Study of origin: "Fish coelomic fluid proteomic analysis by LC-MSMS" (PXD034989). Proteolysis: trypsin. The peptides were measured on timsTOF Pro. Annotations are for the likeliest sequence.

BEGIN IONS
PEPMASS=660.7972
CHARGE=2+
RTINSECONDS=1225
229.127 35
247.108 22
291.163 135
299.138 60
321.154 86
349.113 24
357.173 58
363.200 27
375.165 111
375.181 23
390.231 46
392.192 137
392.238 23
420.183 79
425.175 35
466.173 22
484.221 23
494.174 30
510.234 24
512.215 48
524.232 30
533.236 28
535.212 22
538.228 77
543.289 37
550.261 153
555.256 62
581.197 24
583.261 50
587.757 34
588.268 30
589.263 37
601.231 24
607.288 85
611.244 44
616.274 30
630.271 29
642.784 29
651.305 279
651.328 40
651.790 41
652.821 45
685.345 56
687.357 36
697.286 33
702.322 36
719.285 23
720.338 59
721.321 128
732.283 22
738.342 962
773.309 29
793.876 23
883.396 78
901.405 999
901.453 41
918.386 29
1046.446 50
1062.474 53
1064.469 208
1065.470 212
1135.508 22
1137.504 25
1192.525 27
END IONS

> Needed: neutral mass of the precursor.
Applying (m/z − 1.00728) × 2 yields 1319.580 Da.

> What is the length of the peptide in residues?
Residue count: 13.

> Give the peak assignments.
291.16 [y3] | 390.23 [y4] | 392.19 [a5] | 420.18 [b5] | 524.23 [y9-17(2+)] | 533.24 [y5-17] | 550.26 [y5] | 555.26 [a6] | 583.26 [b6] | 587.76 [y11-18(2+)] | 616.27 [y12-18(2+)] | 651.31 [y6] | 651.79 [parent-18(2+)] | 720.34 [y7-18] | 721.32 [y7-17] | 738.34 [y7] | 883.40 [y8-18] | 901.41 [y8] | 1046.45 [y9-18] | 1064.47 [y9] | 1065.47 [y9+i] | 1135.51 [y10] | 1192.53 [y11]

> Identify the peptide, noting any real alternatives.
AGGAYYSTC[Carbamidomethyl]VSGK, probability 99%